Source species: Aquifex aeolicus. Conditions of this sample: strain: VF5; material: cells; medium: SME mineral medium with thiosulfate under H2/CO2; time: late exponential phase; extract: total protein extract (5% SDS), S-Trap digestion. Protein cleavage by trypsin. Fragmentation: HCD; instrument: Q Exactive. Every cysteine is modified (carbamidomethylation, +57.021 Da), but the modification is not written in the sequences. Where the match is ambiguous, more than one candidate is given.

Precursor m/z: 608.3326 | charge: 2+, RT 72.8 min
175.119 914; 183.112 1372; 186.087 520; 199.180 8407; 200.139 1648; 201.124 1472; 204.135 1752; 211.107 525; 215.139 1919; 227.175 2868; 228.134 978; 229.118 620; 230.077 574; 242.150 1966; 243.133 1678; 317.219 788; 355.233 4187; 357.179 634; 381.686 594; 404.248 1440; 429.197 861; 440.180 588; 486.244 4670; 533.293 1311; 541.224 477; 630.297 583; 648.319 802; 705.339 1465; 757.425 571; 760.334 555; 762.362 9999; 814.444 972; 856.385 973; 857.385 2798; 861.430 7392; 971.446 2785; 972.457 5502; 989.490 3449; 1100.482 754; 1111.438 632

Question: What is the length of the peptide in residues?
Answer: Length: 12 residues.

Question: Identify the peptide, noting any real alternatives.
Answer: IIQVGGDESLGK
Confidence: 99%

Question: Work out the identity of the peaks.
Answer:
* 204.135 = y2+
* 317.219 = y3+
* 404.248 = y4+
* 533.293 = y5+
* 648.319 = y6+
* 705.339 = y7+
* 762.362 = y8+
* 381.686 = y8++
* 861.430 = y9+
* 989.490 = y10+
* 227.175 = b2+
* 355.233 = b3+
* 972.457 = y10-NH3+
* 486.244 = y10-H2O++
* 199.180 = a2+
* 183.112 = SL-H2O internal
* 200.139 = QV-CO internal
* 201.124 = SL internal
* 228.134 = QV internal
* 230.077 = GGD internal
* 242.150 = IQ internal

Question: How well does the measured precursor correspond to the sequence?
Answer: The m/z should be 608.3326 in theory, so the error is 0.0 ppm.

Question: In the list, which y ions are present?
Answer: y2, y3, y4, y5, y6, y7, y8, y9 and y10.

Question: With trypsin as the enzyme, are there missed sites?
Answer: None present.

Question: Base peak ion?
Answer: m/z 762.362 is assigned as y8+, that is, the last 8 residues (GGDESLGK), charge 1+.